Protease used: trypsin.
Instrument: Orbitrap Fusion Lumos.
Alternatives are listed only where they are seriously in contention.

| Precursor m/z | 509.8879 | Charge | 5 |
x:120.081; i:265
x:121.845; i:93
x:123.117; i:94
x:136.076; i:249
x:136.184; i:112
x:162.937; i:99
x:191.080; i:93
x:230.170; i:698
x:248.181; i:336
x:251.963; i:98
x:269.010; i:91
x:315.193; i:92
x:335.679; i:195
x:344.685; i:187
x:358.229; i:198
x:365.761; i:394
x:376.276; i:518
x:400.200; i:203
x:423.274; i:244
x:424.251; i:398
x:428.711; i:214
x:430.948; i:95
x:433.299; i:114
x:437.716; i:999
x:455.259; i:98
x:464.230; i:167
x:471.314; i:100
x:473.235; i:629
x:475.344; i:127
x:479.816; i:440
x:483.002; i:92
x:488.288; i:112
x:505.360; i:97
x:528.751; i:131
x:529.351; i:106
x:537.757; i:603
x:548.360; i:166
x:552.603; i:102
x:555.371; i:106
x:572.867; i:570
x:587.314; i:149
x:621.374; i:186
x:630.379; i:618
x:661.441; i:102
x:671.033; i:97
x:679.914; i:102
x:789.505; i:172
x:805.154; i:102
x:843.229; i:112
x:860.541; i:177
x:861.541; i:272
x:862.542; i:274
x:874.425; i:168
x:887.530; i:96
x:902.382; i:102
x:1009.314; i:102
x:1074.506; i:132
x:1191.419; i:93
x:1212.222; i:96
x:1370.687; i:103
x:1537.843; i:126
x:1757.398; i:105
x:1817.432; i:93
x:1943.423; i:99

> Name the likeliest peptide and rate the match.
[TMT6plex]-GHYTEGAELVDSVLDVVRK[TMT6plex]
P(correct): 98%
Next best: nothing close

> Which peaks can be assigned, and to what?
  376.276 y1
  365.761 y4^2
  423.274 y5^2
  479.816 y6^2
  529.351 y7^2
  572.867 y8^2
  630.379 y9^2
  679.914 y10^2
  424.251 b2
  587.314 b3
  344.685 b4^2
  874.425 b6
  437.716 b6^2
  473.235 b7^2
  1074.506 b8
  537.757 b8^2
  621.374 y9-H2O^2
  335.679 b4-H2O^2
  400.200 b5-H2O^2
  428.711 b6-H2O^2
  464.230 b7-H2O^2
  528.751 b8-H2O^2
  136.076 Imm-Y
  230.170 intact tag